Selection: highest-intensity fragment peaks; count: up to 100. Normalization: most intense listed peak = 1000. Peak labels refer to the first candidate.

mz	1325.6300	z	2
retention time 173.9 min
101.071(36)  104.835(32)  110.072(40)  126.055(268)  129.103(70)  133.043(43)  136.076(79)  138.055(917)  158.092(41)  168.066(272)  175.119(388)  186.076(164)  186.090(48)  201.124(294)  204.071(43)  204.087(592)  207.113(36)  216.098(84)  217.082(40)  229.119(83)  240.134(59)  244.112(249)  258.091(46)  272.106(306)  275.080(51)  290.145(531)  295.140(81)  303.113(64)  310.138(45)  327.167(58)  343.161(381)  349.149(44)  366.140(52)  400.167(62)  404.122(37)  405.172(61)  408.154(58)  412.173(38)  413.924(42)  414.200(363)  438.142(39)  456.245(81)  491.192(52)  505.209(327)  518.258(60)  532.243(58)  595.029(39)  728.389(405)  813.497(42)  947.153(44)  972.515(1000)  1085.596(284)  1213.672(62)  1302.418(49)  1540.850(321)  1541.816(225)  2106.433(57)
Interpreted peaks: {"y1": 175.12, "y2": 290.15, "y3": 405.17, "y4": 518.26, "y6": 728.39, "y8": 972.52, "y9": 1085.60, "y13": 1540.85, "b2": 229.12, "b3": 343.16, "b4": 414.20, "y1-NH3": 158.09, "a2": 201.12, "NC(cam) internal": 275.08, "NAY internal": 349.15, "NC(cam)E internal": 404.12, "YNC(cam) internal": 438.14, "PTEK internal": 456.25, "imm. C(cam)": 133.04, "imm. Y": 136.08}
Best match: DINAYNC(cam)EEPTEKLPFPIIDDR with an M+1 precursor - 0.90
Mods: carbamidomethylation on C7; Chemical formula: C116H177N29O40S; Protein match: Peroxiredoxin-6 (PRDX6, P30041); Residues the ladder does not order: D1-I2, Y5-E9, P10-K13, P15-F16, P17-I18

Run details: Biological source: Homo sapiens. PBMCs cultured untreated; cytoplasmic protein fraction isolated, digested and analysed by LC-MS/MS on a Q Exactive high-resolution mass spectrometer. Conditions of this sample: material: peripheral blood mononuclear cells; treatment: untreated control; extract: cytoplasmic proteins; method: LC-MS/MS, Q Exactive. The digest was prepared with trypsin. MS/MS fragmentation: HCD.